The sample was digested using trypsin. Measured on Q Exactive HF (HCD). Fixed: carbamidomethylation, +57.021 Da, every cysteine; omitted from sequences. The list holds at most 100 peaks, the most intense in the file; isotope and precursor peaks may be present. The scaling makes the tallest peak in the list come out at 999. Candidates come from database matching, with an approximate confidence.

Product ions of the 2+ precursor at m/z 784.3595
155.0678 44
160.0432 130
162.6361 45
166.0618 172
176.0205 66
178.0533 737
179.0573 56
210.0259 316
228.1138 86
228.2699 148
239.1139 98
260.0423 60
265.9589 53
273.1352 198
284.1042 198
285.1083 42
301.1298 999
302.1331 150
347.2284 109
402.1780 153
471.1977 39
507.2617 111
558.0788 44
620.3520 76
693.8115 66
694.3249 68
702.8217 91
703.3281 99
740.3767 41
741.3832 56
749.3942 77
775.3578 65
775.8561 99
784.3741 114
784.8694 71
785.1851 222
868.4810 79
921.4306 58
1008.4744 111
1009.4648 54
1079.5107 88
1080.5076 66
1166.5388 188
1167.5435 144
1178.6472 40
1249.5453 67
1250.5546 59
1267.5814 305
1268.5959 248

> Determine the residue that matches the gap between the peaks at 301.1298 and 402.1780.
Observed difference: 101.0482. Matching residue: threonine (T). Residue mass: 101.0477.

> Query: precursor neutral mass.
1566.704 Da, found by subtracting 1.00728 from the m/z and multiplying the difference by 2.

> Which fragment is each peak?
y3	347.23
y4	507.26
y5	620.35
y6	749.39
y8	921.43
y9	1008.47
y10	1079.51
y11	1166.54
y12	1267.58
y13(2+)	702.82
b2	301.13
b3	402.18
y13-H2O(2+)	693.81
y13-NH3(2+)	694.32
b4-H2O	471.20
a2	273.14
precursor-H2O(2+)	775.36
precursor-NH3(2+)	775.86
HT internal	239.11
b2 isotope	302.13
y13(2+) isotope	703.33
y10 isotope	1080.51
y11 isotope	1167.54

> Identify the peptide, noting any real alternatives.
YHTSASGDELCSLK
Est. probability: 99%